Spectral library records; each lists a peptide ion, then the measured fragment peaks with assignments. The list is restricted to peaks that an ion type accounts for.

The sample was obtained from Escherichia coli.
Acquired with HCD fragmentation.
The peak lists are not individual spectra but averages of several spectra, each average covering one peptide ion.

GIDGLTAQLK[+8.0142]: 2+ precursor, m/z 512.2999
m/z: 101.071; h: 12; label: immonium Q
m/z: 137.116; h: 14; label: y1-18
m/z: 143.118; h: 100; label: a2
m/z: 145.097; h: 5; label: TA-28 internal
m/z: 155.127; h: 12; label: y1
m/z: 171.113; h: 16; label: b2
m/z: 173.055; h: 3; label: DG internal
m/z: 173.092; h: 8; label: TA internal
m/z: 197.128; h: 7; label: LT-18 internal
m/z: 200.103; h: 7; label: AQ internal
m/z: 201.123; h: 4; label: ID-28 internal
m/z: 214.154; h: 3; label: QL-28 internal
m/z: 215.139; h: 5; label: LT internal
m/z: 229.118; h: 4; label: ID internal
m/z: 242.149; h: 3; label: QL internal
m/z: 250.200; h: 2; label: y2-18
m/z: 254.149; h: 5; label: GLT-18 internal
m/z: 258.144; h: 3; label: a3
m/z: 268.210; h: 11; label: y2
m/z: 272.160; h: 2; label: GLT internal
m/z: 301.150; h: 8; label: TAQ internal
m/z: 313.186; h: 2; label: AQL internal
m/z: 378.259; h: 5; label: y3-18
m/z: 379.242; h: 11; label: y3-17
m/z: 387.185; h: 4; label: DGLT internal
m/z: 396.269; h: 5; label: y3
m/z: 467.306; h: 6; label: y4
m/z: 568.353; h: 8; label: y5
m/z: 738.457; h: 2; label: y7
m/z: 853.481; h: 3; label: y8
Conf.: almost certain, 99%

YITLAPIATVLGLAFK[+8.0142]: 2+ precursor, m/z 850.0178
m/z: 120.081; h: 61; label: immonium F
m/z: 136.076; h: 100; label: immonium Y
m/z: 137.116; h: 22; label: y1-18
m/z: 155.127; h: 12; label: y1
m/z: 242.149; h: 14; label: GLA internal
m/z: 249.159; h: 56; label: a2
m/z: 254.150; h: 11; label: ATV-18 internal
m/z: 272.160; h: 8; label: ATV internal
m/z: 277.154; h: 28; label: b2
m/z: 302.195; h: 9; label: y2
m/z: 360.191; h: 38; label: b3-18
m/z: 378.202; h: 20; label: b3
m/z: 464.286; h: 12; label: y9^2
m/z: 543.336; h: 16; label: y5
m/z: 656.421; h: 13; label: y6
m/z: 927.572; h: 8; label: y9
m/z: 1137.711; h: 13; label: y11
Conf.: almost certain, 99%